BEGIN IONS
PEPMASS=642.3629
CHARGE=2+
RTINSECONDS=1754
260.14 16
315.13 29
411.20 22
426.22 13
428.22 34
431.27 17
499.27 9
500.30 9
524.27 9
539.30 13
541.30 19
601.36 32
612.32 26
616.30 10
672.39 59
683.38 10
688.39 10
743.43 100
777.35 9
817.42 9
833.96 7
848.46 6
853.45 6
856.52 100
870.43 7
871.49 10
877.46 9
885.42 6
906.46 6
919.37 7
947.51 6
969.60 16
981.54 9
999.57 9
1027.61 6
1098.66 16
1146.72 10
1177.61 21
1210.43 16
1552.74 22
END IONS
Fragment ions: {"431.27": "y4", "601.36": "y6", "672.39": "y7", "743.43": "y8", "856.52": "y9", "969.60": "y10", "1098.66": "y11", "315.13": "b3", "428.22": "b4", "541.30": "b5", "612.32": "b6", "683.38": "b7", "853.45": "b9", "981.54": "b10", "411.20": "b4-NH3", "524.27": "b5-NH3"}
Sequence: ANELLAAGLQGVK, probability 99%
Molecular formula: C56H98N16O18 | Calculated monoisotopic mass: 1282.7245 Da | Backbone bonds with an ion: 8 of 12 | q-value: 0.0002 | Residues whose order the peaks leave open: A1-N2, G8-L9, G11-K13

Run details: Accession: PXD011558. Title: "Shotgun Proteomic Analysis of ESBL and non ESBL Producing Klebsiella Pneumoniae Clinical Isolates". The analysed material came from Klebsiella pneumoniae subsp. pneumoniae KP5-1. Proteolysis: trypsin. The experiment used TripleTOF 5600 as its mass spectrometer.